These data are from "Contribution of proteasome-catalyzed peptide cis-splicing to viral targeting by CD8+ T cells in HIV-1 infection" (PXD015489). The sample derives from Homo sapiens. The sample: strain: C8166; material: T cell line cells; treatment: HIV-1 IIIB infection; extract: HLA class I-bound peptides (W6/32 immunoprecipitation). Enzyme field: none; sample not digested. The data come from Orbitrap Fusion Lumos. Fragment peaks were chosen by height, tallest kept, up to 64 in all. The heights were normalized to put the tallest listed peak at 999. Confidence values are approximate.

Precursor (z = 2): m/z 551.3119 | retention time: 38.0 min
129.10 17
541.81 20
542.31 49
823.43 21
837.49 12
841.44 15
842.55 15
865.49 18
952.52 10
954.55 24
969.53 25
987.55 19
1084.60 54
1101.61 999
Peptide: RENPVLRAF
Confidence: weak
Identified fragments:
129.10 17 none
541.81 20 none
542.31 49 precursor-H2O++
823.43 21 none
837.49 12 none
841.44 15 none
842.55 15 none
865.49 18 b7
952.52 10 none
954.55 24 none
969.53 25 none
987.55 19 none
1084.60 54 none
1101.61 999 precursor